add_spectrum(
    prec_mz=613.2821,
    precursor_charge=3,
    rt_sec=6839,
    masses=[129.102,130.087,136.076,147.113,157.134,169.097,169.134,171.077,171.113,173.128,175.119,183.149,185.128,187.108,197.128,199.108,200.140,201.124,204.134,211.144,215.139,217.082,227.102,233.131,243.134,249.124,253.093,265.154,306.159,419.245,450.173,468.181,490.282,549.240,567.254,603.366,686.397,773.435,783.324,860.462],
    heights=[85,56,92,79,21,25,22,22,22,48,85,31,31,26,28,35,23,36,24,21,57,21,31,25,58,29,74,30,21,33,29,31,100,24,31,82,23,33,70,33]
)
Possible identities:
1) DHNTVTDMSSM(+15.99)IALMR, 65%
2) DHNTVTDM(+15.99)SSMIALMR, 35%
From protein: Putative phospholipase B-like 1 (Y37D8A.2, Q9XWV2)
Peak annotations, assuming the first: 175.12 y1 | 253.09 b2 | 306.16 y2 | 419.25 y3 | 450.17 b4-H2O | 468.18 b4 | 490.28 y4 | 549.24 b5-H2O | 567.25 b5 | 603.37 y5 | 773.44 y7-CH4SO | 783.32 b7 | 860.46 y8-CH4SO

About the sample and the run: Species in the dataset: Caenorhabditis elegans and Homo sapiens. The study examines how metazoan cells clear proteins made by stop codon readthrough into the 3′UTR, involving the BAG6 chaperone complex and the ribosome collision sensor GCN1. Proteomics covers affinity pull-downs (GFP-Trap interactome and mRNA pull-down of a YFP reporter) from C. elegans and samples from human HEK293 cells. The enzyme used for digestion was trypsin. Fragmentation was carried out by HCD, with Q Exactive HF as the instrument.